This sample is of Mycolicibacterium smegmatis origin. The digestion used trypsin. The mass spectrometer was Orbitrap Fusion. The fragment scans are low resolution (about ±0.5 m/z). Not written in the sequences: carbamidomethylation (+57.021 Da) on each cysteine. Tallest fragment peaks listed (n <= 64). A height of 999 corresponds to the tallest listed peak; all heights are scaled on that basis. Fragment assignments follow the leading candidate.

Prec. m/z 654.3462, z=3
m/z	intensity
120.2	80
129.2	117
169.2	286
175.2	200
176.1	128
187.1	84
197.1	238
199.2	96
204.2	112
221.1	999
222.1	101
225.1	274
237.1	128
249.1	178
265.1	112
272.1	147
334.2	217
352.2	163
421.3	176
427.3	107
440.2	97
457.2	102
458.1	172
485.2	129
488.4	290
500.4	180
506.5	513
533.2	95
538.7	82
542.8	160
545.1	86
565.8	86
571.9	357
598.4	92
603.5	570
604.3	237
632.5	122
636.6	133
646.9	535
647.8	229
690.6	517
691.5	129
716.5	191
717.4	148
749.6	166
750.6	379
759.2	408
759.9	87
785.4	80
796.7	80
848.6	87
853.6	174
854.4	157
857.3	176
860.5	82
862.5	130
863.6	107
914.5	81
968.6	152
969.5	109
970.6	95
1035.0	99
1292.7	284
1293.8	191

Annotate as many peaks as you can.
120.2: imm F
175.2: y1+
221.1: a2+
249.1: b2+
427.3: b4-H2O+ or y7++
488.4: y4+
506.5: y13+++
571.9: y15+++
598.4: y10++
603.5: y5+
604.3: y5+ 13C
646.9: y11++
690.6: y12++
716.5: y6+
759.2: y13++
853.6: y7+
857.3: y15++
862.5: b8-H2O+
968.6: y8+
969.5: y8+ 13C
1292.7: y11+
1293.8: y11+ 13C

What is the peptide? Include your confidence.
TFPVHSPNIDHIDVLTR - 99%

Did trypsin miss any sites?
None present.